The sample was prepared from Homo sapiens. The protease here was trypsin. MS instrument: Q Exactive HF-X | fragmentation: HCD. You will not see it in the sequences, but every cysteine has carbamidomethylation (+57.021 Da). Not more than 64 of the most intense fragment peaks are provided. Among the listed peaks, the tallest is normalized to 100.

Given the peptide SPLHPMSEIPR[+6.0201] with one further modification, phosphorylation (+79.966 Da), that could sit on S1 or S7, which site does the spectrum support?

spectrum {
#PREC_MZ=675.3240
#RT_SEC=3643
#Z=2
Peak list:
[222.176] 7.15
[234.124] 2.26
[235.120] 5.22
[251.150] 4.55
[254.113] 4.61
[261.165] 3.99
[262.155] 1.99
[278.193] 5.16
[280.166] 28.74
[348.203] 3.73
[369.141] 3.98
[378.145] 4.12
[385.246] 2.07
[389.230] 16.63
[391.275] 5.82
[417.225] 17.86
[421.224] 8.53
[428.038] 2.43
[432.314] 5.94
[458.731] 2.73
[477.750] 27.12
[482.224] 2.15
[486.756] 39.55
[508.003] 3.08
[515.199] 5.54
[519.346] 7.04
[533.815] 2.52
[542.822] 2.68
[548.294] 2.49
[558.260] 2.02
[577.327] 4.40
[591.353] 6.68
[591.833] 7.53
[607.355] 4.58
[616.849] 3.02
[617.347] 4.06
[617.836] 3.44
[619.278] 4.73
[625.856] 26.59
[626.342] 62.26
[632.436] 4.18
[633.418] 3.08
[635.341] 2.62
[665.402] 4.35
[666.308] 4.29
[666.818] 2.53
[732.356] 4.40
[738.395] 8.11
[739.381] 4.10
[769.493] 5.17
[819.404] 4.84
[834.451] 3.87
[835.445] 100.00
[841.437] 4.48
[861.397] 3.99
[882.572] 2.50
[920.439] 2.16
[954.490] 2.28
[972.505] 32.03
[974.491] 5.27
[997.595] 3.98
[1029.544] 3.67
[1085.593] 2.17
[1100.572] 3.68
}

site: S1 | peptide: S[+79.9663]PLHPMSEIPR[+6.0201]. S1, not S7, is consistent with y8++ at 486.756, y7+ at 835.445 and y8+ at 972.505.

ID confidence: 99%
Labelled peaks: 235.120 = int HP; 251.150 = int LH; 261.165 = y2-NH3+; 278.193 = y2+; 280.166 = b3-H3PO4+; 348.203 = int PLH; 378.145 = b3+; 391.275 = y3+; 417.225 = b4-H3PO4+; 477.750 = y8-H2O++; 486.756 = y8++; 515.199 = b4+; 558.260 = int PMSEI; 591.833 = y10++; 607.355 = y5+; 626.342 = prec-H3PO4++; 666.818 = prec-NH3++; 732.356 = b7-H3PO4+; 738.395 = y6+; 835.445 = y7+; 861.397 = b8-H3PO4+; 954.490 = y8-H2O+; 972.505 = y8+; 974.491 = b9-H3PO4+; 1085.593 = y9+